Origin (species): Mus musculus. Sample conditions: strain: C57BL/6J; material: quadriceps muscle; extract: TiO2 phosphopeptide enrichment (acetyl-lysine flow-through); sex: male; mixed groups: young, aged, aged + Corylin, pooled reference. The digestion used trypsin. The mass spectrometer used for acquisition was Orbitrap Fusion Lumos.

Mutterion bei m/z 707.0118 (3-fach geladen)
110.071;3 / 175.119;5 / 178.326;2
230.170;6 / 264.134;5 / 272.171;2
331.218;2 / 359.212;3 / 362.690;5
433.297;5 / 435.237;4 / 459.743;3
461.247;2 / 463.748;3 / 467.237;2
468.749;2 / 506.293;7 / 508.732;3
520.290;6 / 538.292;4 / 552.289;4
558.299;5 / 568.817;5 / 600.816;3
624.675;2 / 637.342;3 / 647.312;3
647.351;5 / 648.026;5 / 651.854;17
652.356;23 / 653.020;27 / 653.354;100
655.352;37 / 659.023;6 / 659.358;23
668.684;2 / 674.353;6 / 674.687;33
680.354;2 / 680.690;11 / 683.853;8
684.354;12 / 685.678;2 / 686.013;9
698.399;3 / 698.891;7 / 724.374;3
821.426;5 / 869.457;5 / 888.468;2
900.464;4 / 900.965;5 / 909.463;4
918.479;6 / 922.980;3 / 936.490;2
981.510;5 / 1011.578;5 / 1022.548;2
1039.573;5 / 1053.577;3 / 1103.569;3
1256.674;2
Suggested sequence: (tmt)-EAM(ox)RAEGIPPS(ph)PPGAGTR (0.99)
Modifications: a TMT 6/10/11-plex tag on the N-terminus, oxidation on M3 and phosphorylation on S11
Matched intensity: 27%
Bond coverage: 8 of 17
Source protein: Obscurin (Obscn, A2AAJ9)
Species: Mus musculus
Order not fixed by the main ion series: A2-E6, G7-I8, P10-S11, G14-T17
Fragment annotation:
110.071;3 "none" / 175.119;5 "y1+" / 178.326;2 "none"
230.170;6 "whole tag" / 264.134;5 "none" / 272.171;2 "none"
331.218;2 "a1+" / 359.212;3 "b1+" / 362.690;5 "y8-H3PO4++"
433.297;5 "none" / 435.237;4 "none" / 459.743;3 "y10-H3PO4++"
461.247;2 "y5+" / 463.748;3 "none" / 467.237;2 "b6++"
468.749;2 "none" / 506.293;7 "none" / 508.732;3 "y10++"
520.290;6 "none" / 538.292;4 "none" / 552.289;4 "b8++"
558.299;5 "y6+" / 568.817;5 "none" / 600.816;3 "b9++"
624.675;2 "none" / 637.342;3 "y7-H2O+" / 647.312;3 "none"
647.351;5 "none" / 648.026;5 "none" / 651.854;17 "none"
652.356;23 "none" / 653.020;27 "none" / 653.354;100 "none"
655.352;37 "y7+" / 659.023;6 "none" / 659.358;23 "none"
668.684;2 "none" / 674.353;6 "prec-H3PO4+++" / 674.687;33 "none"
680.354;2 "none" / 680.690;11 "none" / 683.853;8 "b11-H3PO4++"
684.354;12 "b11-H3PO4++ isotope" / 685.678;2 "prec-CH4SO+++" / 686.013;9 "none"
698.399;3 "none" / 698.891;7 "none" / 724.374;3 "y8-H3PO4+"
821.426;5 "y9-H3PO4+" / 869.457;5 "none" / 888.468;2 "none"
900.464;4 "none" / 900.965;5 "none" / 909.463;4 "none"
918.479;6 "y10-H3PO4+" / 922.980;3 "none" / 936.490;2 "none"
981.510;5 "none" / 1011.578;5 "none" / 1022.548;2 "none"
1039.573;5 "b8-CH4SO+" / 1053.577;3 "none" / 1103.569;3 "b8+"
1256.674;2 "none"